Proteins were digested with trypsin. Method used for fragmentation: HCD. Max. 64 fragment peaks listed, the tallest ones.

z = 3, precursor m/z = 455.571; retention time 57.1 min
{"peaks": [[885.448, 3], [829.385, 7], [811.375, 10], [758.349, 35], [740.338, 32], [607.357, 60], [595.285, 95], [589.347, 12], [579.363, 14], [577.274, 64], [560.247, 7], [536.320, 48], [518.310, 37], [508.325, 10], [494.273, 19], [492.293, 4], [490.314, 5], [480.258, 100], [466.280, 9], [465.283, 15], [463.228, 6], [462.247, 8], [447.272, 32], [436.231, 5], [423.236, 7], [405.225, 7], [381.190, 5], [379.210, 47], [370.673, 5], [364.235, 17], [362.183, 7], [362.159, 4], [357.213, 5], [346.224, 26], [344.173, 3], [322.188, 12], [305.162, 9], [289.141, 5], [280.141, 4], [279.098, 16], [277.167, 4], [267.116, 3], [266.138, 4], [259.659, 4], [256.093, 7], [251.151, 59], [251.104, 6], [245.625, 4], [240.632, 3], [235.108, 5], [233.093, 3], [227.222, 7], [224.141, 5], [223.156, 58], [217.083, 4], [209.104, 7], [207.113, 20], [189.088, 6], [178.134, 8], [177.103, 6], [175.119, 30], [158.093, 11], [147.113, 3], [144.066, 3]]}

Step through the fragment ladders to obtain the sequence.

From precursor m/z 455.571 and charge 3+, the neutral mass comes to 1363.691 Da.

y ladder (C-terminus first), start = water + proton (19.018):
y1 175.119: +156.101 = R
y2 322.188: +147.069 = F
y3 379.210: +57.022 = G
y4 480.258: +101.048 = T
y5 595.285: +115.027 = D
y6 758.349: +163.064 = Y
y7 829.385: +71.036 = A
Mass difference, last y ion to MH+: 535.31 = a gap that this step does not resolve

b series (read from the N-terminus; start 1.007, a proton):
b2 251.151: +250.144 = tentatively H + L/I, order unknown
b3 364.235: +113.084 = L/I
b4 465.283: +101.048 = T
b5 536.320: +71.037 = A
b6 607.357: +71.037 = A
b8 885.448: +278.091 = tentatively D + Y, or F + M, or M + M(+15.99), order unknown

So far the sequence reads <gap 250.144>LTAAYDTGFR, with masses in place of the unread parts. I and L are not distinguished.

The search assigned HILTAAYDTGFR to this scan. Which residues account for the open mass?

HI accounts for the 250.144 gap (calc. 250.143).
Whole peptide: calculated 1363.688 Da, measured 1363.691.

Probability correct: 99%
Annotation: y4 = 480.26 | y5 = 595.29 | y5-18 = 577.27 | b6 = 607.36 | b2 = 251.15 | a2 = 223.16 | b5 = 536.32 | y3 = 379.21 | b5-18 = 518.31 | y6 = 758.35 | y6-18 = 740.34 | b4-18 = 447.27 | y1 = 175.12 | b3-18 = 346.22 | AY-28 internal = 207.11 | b3 = 364.24 | YD internal = 279.10 | b4 = 465.28 | a6 = 579.36 | b6-18 = 589.35 | y2 = 322.19 | y1-17 = 158.09 | a5 = 508.33 | y7-18 = 811.38 | y2-17 = 305.16 | y4-18 = 462.25 | y7 = 829.39 | y3-17 = 362.18 | DT-28 internal = 189.09 | y4-17 = 463.23 | YD-28 internal = 251.10 | b4-18^2 = 224.14 | AY internal = 235.11 | y6-18^2 = 370.67 | LTAA internal = 357.21 | y5-18^2 = 289.14 | DT internal = 217.08 | b5-18^2 = 259.66 | b8 = 885.45 | y4^2 = 240.63